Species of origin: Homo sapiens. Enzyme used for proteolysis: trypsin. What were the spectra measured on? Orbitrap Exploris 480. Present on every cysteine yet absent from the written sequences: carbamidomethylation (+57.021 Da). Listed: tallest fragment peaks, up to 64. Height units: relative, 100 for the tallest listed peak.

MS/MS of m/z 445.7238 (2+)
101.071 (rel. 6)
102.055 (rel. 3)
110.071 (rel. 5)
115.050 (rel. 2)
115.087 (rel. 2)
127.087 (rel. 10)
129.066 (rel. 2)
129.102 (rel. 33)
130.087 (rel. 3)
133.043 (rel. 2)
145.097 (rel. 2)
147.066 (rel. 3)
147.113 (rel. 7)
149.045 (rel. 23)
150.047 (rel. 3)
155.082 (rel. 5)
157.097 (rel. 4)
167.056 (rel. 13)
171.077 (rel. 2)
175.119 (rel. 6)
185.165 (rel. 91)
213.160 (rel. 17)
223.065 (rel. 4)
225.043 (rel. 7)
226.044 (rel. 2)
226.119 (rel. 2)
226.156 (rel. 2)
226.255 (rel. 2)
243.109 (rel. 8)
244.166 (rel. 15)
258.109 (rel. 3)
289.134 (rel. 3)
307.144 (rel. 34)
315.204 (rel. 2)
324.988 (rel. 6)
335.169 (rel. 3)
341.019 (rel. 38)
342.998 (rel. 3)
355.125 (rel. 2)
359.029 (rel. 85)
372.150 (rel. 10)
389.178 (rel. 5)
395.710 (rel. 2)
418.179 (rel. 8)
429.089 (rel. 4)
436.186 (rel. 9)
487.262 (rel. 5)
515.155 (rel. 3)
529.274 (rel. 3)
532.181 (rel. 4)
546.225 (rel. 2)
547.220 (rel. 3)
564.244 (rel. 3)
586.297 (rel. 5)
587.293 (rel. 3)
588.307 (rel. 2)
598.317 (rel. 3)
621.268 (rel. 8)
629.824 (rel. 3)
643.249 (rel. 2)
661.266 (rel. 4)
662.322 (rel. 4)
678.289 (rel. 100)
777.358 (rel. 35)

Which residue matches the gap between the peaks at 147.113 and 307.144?
gap=160.031; residue=cysteine (C) with carbamidomethylation; residue mass=160.031

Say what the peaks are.
y1 +K 147.113 | y2 +C 307.144 | y3 +E 436.186 | y4 +Q 564.244 | y5 +G 621.268 | y6 +G 678.289 | y7 +V 777.358 | y7++ 389.178 | b2 +IV 213.160 | y1-H2O 129.102 | y1-NH3 130.087 | y2-H2O 289.134 | y3-H2O 418.179 | y4-NH3 547.220 | y6-NH3 661.266 | a2 185.165 | internal-GG 115.050 | internal-VG 157.097 | internal-GGQ 243.109 | internal-QE 258.109 | internal-GGQE 372.150 | Imm-Q 101.071 | Imm-E 102.055 | Imm-C(cam) 133.043

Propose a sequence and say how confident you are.
IVGGQECK
Confidence in the match: near certain, 99%
Competing matches: n/a

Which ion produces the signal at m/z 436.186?
The peak at m/z 436.186 comes from y3, that is, the last 3 residues (ECK), charge 1+.

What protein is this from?
Coagulation factor X (F10, P00742), residues 235 to 242.

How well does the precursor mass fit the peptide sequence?
m/z calculated: 445.7237. Resulting error: +0.3 ppm.

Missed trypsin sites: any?
No missed cleavages.